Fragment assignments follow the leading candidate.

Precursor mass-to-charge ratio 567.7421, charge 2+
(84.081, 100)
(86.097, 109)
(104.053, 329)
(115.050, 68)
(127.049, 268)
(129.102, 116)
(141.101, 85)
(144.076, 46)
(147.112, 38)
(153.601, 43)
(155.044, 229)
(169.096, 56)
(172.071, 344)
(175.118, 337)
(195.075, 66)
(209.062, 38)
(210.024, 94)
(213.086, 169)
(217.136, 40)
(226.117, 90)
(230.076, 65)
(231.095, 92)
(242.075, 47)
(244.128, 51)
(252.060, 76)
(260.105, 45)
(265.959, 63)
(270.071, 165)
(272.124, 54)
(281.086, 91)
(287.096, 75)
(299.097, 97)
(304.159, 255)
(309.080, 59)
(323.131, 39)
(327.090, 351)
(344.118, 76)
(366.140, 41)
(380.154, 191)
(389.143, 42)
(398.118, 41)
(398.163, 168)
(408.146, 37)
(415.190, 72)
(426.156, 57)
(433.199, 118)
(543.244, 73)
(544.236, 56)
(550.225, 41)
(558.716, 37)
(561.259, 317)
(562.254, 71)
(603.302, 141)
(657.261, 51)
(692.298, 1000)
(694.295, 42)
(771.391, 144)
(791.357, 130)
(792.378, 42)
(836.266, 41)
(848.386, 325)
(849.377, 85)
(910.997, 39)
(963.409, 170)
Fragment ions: imm M (104.053), a2 (144.076), b2-NH3 (155.044), b2 (172.071), y1 (175.118), internal NN[Deamidated] (230.076), internal MQ (260.105), b3-NH3 (270.071), internal N[Deamidated]GV (272.124), b3 (287.096), y2 (304.159), b4-NH3 (327.090), b4 (344.118), y3-H2O (415.190), b5-NH3 (426.156), y3 (433.199), y4-H2O (543.244), y4-NH3 (544.236), y4 (561.259), y5 (692.298), y6 (791.357), y7 (848.386), y8 (963.409)
Candidate peptides:
1. GNN[Deamidated]GVMQEER (prob. 99%)
Modified residues: deamidation on N3; Monoisotopic mass: 1133.4771 Da; Precursor error: -6.6 ppm; Matched intensity: 59%; Protein match: Uncharacterized protein (NITMOv2_1100, A0A0K2G985); Location: 10-19; Stretches of unproven order: G1-N2

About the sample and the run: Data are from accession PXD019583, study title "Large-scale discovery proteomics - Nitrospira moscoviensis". The specimen is from Nitrospira moscoviensis. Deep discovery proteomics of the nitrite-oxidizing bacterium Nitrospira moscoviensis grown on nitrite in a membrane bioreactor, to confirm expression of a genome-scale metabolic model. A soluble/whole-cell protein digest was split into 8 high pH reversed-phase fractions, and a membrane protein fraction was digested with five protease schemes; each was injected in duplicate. Conditions of this sample: run type: fraction series; strain: M-1; genome: NZ_CP011801.1; material: cells; medium: NOB mineral salts medium with nitrite; setting: membrane bioreactor, steady state; extract: soluble protein fraction, high pH reversed-phase fractionated; fraction: high pH fraction 1. The digesting enzyme was trypsin. The instrument used was Q Exactive.